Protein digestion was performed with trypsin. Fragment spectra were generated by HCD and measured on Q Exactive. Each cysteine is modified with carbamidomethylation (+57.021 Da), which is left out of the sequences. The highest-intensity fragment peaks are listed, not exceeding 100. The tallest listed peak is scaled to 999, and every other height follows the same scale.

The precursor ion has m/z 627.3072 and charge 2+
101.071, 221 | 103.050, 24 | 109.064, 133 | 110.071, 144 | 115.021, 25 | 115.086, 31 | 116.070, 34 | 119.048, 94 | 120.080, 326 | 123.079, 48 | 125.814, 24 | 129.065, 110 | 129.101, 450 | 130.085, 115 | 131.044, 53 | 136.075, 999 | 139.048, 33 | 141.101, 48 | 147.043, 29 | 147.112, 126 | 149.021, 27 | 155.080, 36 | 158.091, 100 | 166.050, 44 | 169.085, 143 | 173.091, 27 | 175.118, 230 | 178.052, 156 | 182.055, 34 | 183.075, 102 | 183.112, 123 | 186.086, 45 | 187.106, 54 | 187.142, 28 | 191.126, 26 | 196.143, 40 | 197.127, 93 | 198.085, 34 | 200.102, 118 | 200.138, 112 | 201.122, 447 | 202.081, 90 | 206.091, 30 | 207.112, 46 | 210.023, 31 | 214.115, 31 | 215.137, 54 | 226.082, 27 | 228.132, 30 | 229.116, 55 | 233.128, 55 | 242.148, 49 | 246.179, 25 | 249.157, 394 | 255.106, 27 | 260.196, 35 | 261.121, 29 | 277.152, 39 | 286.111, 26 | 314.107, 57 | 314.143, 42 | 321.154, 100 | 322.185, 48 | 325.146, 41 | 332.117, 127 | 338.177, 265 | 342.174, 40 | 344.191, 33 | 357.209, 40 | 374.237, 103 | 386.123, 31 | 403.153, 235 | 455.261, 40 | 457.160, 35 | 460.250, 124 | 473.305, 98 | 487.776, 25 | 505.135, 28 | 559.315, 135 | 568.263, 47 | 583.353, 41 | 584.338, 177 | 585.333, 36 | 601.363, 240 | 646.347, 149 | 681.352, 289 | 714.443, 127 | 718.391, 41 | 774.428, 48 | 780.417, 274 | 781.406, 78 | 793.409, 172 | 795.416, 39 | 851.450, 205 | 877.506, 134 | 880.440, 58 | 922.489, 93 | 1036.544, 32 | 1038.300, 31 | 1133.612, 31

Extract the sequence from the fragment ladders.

The precursor ion (m/z 627.3072, charge 2+) has a neutral mass of 1252.600 Da.

y ladder, read from the C-terminal end, beginning with water plus a proton (19.018):
y1 175.118: +156.100 = R
y2 338.177: +163.059 = Y
y4 568.263: +230.086 = a gap that fits E + T (order open)
y5 681.352: +113.089 = L/I
y6 780.417: +99.065 = V
y7 851.450: +71.033 = A
y8 922.489: +71.039 = A
y9 1036.544: +114.055 = N
Final y -> MH+: 217.06 = a gap that fits C(+57.02) + G (order open)

b ladder as read from the N-terminus, with a proton (1.007) as the base:
b1 131.044: +130.037 = S with the terminal +43.01
b3 332.117: +201.073 = a gap that fits N + S (order open)
b4 403.153: +71.036 = A

Given the precursor mass, the b ion at 131.044 and the y ion at 1036.544 break bonds that are 87.03 apart: S

Combined: [Carbamyl]-SSNAAVL[230.086]YR. These steps give only the mass of each gap. Leu and Ile weigh the same, so both are written L.

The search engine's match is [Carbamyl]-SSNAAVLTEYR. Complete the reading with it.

The gap of 230.086 is TE, calculated 230.090.
The whole peptide comes to 1252.605 Da, against 1252.600 measured.

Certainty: 85%
Explained peaks: 103.05 a1+ | 131.04 b1+ | 136.08 imm. Y | 158.09 y1-NH3+ | 175.12 y1+ | 242.15 internal AAV | 314.11 b3-H2O+ | 321.15 y2-NH3+ | 332.12 b3+ | 338.18 y2+ | 386.12 b4-NH3+ | 403.15 b4+ | 457.16 b5-NH3+ | 568.26 y4+ | 681.35 y5+ | 780.42 y6+ | 851.45 y7+ | 922.49 y8+ | 1036.54 y9+